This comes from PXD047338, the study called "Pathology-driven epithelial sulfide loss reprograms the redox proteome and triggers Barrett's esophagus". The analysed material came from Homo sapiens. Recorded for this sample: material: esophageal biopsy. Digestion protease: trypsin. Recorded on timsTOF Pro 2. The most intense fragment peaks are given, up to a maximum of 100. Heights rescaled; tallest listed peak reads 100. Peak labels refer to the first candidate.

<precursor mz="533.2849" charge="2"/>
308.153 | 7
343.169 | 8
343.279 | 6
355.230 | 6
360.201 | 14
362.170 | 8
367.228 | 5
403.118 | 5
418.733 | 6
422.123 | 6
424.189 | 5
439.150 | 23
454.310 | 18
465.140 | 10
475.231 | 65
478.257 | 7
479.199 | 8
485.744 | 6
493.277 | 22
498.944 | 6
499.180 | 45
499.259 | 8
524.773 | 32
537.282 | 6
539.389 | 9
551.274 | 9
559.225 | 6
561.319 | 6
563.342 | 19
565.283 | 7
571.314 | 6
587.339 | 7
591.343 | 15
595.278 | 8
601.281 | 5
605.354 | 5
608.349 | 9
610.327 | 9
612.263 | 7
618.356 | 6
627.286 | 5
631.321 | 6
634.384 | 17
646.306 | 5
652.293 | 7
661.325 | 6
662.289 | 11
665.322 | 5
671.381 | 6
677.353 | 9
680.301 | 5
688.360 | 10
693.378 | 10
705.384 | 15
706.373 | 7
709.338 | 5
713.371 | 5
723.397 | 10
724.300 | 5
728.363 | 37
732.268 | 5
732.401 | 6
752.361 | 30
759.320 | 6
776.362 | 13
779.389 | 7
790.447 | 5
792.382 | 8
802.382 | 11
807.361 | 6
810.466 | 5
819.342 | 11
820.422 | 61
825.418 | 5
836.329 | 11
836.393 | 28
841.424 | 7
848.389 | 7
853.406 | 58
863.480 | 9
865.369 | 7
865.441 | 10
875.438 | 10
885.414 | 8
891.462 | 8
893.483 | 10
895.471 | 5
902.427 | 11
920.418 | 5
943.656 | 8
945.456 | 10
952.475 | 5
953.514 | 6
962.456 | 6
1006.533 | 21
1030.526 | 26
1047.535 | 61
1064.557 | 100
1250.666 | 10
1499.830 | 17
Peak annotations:
  360.20 y(3)+
  499.18 y(4)+
  612.26 y(5)+
  853.41 y(7)+
  952.48 y(8)+
  454.31 b(4)+
  706.37 b(6)+
  820.42 b(7)+
  891.46 b(8)+
  343.17 y(3)-NH3+
  836.39 y(7)-NH3+
  688.36 b(6)-H2O+
  524.77 precursor-NH3++
Assignment: IVLQIDNAR and an aluminium ion in place of three protons (+23.958 Da), position not fixed by the fragments
Confidence: 90%